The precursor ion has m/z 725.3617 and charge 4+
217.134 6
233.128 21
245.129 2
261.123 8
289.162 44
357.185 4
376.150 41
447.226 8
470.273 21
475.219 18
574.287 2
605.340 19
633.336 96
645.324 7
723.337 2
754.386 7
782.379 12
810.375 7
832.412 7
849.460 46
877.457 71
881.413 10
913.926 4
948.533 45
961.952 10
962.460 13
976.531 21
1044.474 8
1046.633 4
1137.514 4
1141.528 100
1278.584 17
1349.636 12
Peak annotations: 1141.528 y10, 633.336 b5, 877.457 b7, 849.460 a7, 948.533 a8, 289.162 y2, 376.150 internal PYD, 976.531 b8, 233.128 internal YP-28, 470.273 b4, 605.340 a5, 475.219 internal VPYD, 1278.584 y11, 962.460 y17^2+i, 1349.636 y12, 961.952 y17^2, 881.413 y8, 1044.474 y9, 261.123 internal YP, 832.412 b22^3, 645.324 internal PYDVVA, 810.375 y7, 217.134 internal PF-28, 357.185 b3, 245.129 internal PF, 723.337 y6, 574.287 internal PYDVV
Top hit: RAELYPFVPYDVVAHPYASGVYDNR - very high
Modified residues: none
Molecular formula: C135H192N34O38
Calculated mass: 2897.4137 Da
Precursor mass error: +1.4 ppm
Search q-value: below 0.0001
Neutral mass: 2897.418 Da
Order not shown by the fragments: R1-E3, P6-F7, P9-V13, G20-Y22, N24-R25

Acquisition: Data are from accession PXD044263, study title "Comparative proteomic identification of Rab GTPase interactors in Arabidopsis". This one is from Arabidopsis thaliana. The sample: strain: Col-0; material: roots; treatment: naphthyl acetic acid; dose: 5 µM; time: 3 days after treatment (17 days growth); medium: 0.3x Murashige and Skoog, 1% sucrose, liquid; extract: anti-GFP co-immunoprecipitation of crosslinked microsomes. Protease used: trypsin. The instrument was Q Exactive.